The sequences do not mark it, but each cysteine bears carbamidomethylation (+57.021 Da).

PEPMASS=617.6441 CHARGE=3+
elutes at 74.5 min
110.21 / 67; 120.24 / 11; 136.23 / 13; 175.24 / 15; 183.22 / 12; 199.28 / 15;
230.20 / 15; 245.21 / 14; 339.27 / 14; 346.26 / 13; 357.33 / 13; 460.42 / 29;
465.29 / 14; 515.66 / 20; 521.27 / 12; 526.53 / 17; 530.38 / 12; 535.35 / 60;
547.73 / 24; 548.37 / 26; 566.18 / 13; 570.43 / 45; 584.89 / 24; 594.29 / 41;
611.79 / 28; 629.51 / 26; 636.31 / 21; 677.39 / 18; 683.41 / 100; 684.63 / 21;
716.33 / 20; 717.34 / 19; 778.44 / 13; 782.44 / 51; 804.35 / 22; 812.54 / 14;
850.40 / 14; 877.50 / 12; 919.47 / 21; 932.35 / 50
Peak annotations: 683.41 y5; 110.21 imm. H; 535.35 b9++; 782.44 y6; 932.35 b8; 570.43 y4; 594.29 b5; 460.42 y7++; 611.79 parent-H2O+++; 629.51 y10++; 584.89 b10++; 804.35 b7; 919.47 y7; 175.24 y1; 465.29 b4; 566.18 y14+++ or a5; 346.26 b6++; 357.33 b9+++; 120.24 imm. F
Match: (+26)-EGDHEPLQHVIFFTR - very likely
Modifications: an acetaldehyde adduct on the N-terminus; Theoretical neutral mass: 1849.9111 Da; Mass error: -0.4 ppm; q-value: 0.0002; Residues the ladder does not order: E1-H4, F12-T14

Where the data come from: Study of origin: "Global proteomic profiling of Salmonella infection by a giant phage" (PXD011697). Sample origin: Salmonella phage SPN3US. enzyme=trypsin. Instrument of acquisition: Orbitrap Fusion Lumos. Fragment tolerance: 0.5 m/z.